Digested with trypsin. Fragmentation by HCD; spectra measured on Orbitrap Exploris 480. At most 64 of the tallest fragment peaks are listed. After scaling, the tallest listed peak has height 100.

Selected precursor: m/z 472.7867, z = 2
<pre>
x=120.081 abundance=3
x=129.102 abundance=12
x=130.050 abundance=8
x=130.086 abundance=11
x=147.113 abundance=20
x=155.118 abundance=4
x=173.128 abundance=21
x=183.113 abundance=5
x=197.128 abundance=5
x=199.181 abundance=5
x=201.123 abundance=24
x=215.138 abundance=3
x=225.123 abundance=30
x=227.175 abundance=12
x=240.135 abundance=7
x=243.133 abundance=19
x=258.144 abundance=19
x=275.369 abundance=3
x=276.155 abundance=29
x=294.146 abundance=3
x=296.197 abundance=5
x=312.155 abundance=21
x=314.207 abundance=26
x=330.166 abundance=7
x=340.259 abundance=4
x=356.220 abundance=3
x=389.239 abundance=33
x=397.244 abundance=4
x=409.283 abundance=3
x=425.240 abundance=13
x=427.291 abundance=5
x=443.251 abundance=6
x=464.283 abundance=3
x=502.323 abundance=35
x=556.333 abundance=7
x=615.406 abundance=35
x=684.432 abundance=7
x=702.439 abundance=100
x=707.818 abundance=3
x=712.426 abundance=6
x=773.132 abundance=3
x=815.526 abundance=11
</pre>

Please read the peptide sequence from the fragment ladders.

Neutral precursor mass: 943.559 Da, from m/z 472.7867 at charge 2+.

y series, C-terminal residue first, counted from water plus a proton (19.018):
y1 147.113: +128.095 = K
y2 276.155: +129.042 = E
y3 389.239: +113.084 = L/I
y4 502.323: +113.084 = L/I
y5 615.406: +113.083 = L/I
y6 702.439: +87.033 = S
y7 815.526: +113.087 = L/I
Gap between the last y ion and the whole peptide (MH+): 129.04 = tentatively E

From a start of one proton (1.007), the b ions read from the N-terminal end:
b1 130.050: +129.043 = tentatively E
b2 243.133: +113.083 = L/I
b3 330.166: +87.033 = S
b4 443.251: +113.085 = L/I
b5 556.333: +113.082 = L/I
Difference between MH+ less water and the last b ion: 370.22 = a stretch of undetermined residues

These steps get as far as [129.043]LSLLLEK, leaving the gaps open. L = Leu or Ile.

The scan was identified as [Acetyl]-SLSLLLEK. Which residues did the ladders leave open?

- [Acetyl]-S: calculated 129.043, observed 129.043
The whole peptide comes to 943.559 Da, against 943.559 measured.

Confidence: 0.99
Peak labels: y1 at 147.113; y2 at 276.155; y3 at 389.239; y4 at 502.323; y5 at 615.406; y6 at 702.439; y7 at 815.526; b1 at 130.050; b2 at 243.133; b3 at 330.166; b4 at 443.251; b5 at 556.333; y1-18 at 129.102; y1-17 at 130.086; y2-18 at 258.144; y6-18 at 684.432; b2-18 at 225.123; b3-18 at 312.155; b4-18 at 425.240; a2 at 215.138; internal LS-28 at 173.128; internal LS-18 at 183.113; internal LL-28 at 199.181; internal LS at 201.123; internal LL at 227.175; internal LSL-18 at 296.197; internal LSL at 314.207; internal LLL at 340.259; internal LLE at 356.220; internal LSLL at 427.291